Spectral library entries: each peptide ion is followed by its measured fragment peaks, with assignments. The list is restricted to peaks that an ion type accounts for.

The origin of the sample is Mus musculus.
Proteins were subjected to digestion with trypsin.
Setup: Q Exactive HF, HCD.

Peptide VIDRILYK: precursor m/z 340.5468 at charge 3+
101.108	3	imm K
129.102	100	y(1)-H2O
130.087	79	y(1)-NH3
136.076	75	imm Y
147.113	87	y(1)
185.165	42	a(2)
213.160	6	b(2)
292.168	3	y(2)-H2O
310.176	32	y(2)
346.726	20	y(5)++
385.219	18	int. IDR
404.240	56	y(6)++
460.783	76	y(7)++
498.304	40	int. IDRI
790.444	7	y(6)-NH3
807.469	15	y(6)
ID confidence: 0.99

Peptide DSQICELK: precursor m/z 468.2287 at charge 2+
101.071	92	imm Q
102.055	24	imm E
129.102	93	y(1)-H2O
130.086	62	y(1)-NH3
147.113	100	y(1)
175.071	87	a(2)
185.056	22	b(2)-H2O
198.087	5	int. SQ-H2O
203.066	36	b(2)
216.098	15	int. SQ
233.059	21	int. CE
242.187	5	y(2)-H2O
260.197	76	y(2)
313.114	29	b(3)-H2O
328.133	10	int. ICE-H2O
331.126	12	b(3)
346.143	29	int. ICE
358.195	28	y(6)-H2O++
371.228	12	y(3)-H2O
389.239	12	y(3)
492.249	81	y(4)
605.333	94	y(5)
715.376	10	y(6)-H2O
716.369	58	y(6)-NH3
733.391	27	y(6)
ID confidence: 0.99

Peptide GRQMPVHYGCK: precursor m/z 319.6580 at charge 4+
101.071	6	imm Q
104.053	77	imm M
110.072	53	imm H
112.087	6	imm R-NH3
129.102	84	y(1)-H2O
130.086	71	y(1)-NH3
136.076	25	imm Y
147.113	69	y(1)
169.133	54	int. PV-CO
171.598	8	b(3)++
197.104	22	b(2)-NH3
197.128	15	int. PV
214.130	39	b(2)
237.134	7	int. VH
273.136	6	int. HY-CO
301.131	8	int. HY
304.138	22	y(5)++
307.146	8	y(3)
314.194	21	a(3)
342.188	100	b(3)
353.672	5	y(6)++
402.197	35	y(7)++
470.205	33	y(4)
607.268	45	y(5)
706.337	16	y(6)
ID confidence: 0.99

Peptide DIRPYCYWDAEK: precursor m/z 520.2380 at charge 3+
102.055	2	imm E
129.102	10	y(1)-H2O
130.086	6	y(1)-NH3
136.076	100	imm Y
147.113	12	y(1)
159.091	8	imm W
201.123	9	a(2)
229.119	2	b(2)
258.145	2	y(2)-H2O
316.141	2	y(5)-NH3++
347.193	4	y(3)
385.219	4	b(3)
462.219	8	y(4)
617.338	3	a(5)
645.335	4	b(5)
648.295	8	y(5)
665.796	2	y(10)++
748.343	8	b(6)
883.414	3	a(7)
911.413	4	b(7)
914.369	1	y(7)
ID confidence: 0.99